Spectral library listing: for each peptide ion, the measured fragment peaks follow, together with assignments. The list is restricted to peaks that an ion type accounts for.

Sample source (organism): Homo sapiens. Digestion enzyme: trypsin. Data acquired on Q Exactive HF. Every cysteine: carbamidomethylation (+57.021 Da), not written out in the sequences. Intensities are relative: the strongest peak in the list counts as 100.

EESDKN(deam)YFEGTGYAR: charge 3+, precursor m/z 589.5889
112.087 (3) "imm. R-NH3"
120.081 (100) "imm. F"
131.081 (4) "int GT-CO"
136.076 (44) "imm. Y"
141.067 (2) "int GT-H2O"
158.093 (5) "y_1-NH3"
159.077 (5) "int GT"
175.119 (26) "y_1"
187.072 (2) "int EG"
203.067 (2) "int SD"
229.131 (5) "y_2-NH3"
231.098 (14) "a_2"
241.082 (10) "b_2-H2O"
244.131 (3) "int DK"
246.155 (9) "y_2"
249.125 (5) "int FE-CO"
259.092 (4) "b_2"
277.119 (6) "int FE"
303.654 (6) "y_6-H2O 2+"
313.154 (3) "int SDK-H2O"
331.163 (3) "int SDK"
409.220 (9) "y_3"
466.242 (30) "y_4"
549.279 (3) "y_5-H2O"
550.270 (2) "y_5-NH3"
554.263 (3) "int KN(deam)YF"
567.290 (13) "y_5"
606.301 (9) "y_6-H2O"
607.291 (5) "y_6-NH3"
624.311 (62) "y_6"
686.265 (9) "b_6-H2O"
735.345 (18) "y_7-H2O"
753.353 (33) "y_7"
754.840 (2) "y_13 2+"
849.324 (12) "b_7-H2O"
867.341 (4) "b_7"
882.412 (4) "y_8-H2O"
900.425 (10) "y_8"
996.407 (3) "b_8-H2O"
1063.487 (6) "y_9"
1178.520 (6) "y_10"
Confidence in the match: 98%